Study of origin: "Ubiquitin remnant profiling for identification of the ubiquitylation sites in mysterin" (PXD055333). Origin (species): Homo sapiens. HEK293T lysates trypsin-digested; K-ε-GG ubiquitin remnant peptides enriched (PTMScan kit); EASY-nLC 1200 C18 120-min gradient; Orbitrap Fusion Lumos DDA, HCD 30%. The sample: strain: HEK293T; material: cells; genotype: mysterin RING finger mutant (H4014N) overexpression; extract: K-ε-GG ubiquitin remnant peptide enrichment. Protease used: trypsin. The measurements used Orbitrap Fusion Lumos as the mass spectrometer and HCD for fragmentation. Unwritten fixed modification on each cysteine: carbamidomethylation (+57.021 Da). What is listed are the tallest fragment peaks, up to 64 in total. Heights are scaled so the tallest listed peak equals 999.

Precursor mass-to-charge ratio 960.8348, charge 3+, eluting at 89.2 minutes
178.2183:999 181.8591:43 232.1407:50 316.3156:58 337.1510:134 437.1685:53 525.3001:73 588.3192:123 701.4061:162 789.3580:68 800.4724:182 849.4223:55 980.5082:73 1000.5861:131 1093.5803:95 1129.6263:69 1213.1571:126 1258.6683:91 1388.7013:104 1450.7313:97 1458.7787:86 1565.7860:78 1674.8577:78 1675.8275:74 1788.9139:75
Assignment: EPQTPTNVIILSEAEEESLVLNK(gg)GR
Estimated confidence: 0.99
Molecular formula: C123H206N34O45; Calculated mass: 2879.4876 Da; Source protein: Nuclear pore complex protein Nup88 (NUP88, Q99567); Protein positions: 204-228; Measured neutral mass: 2879.483 Da
Peak assignments:
178.2183 999 ?
181.8591 43 ?
232.1407 50 y2
316.3156 58 ?
337.1510 134 b3-H2O
437.1685 53 ?
525.3001 73 int(PTNVI)
588.3192 123 y4
701.4061 162 y5
789.3580 68 ?
800.4724 182 y6
849.4223 55 b8-H2O
980.5082 73 b9
1000.5861 131 y8
1093.5803 95 b10
1129.6263 69 y9
1213.1571 126 y21++
1258.6683 91 y10
1388.7013 104 ?
1450.7313 97 ?
1458.7787 86 y12
1565.7860 78 ?
1674.8577 78 y14
1675.8275 74 ?
1788.9139 75 ?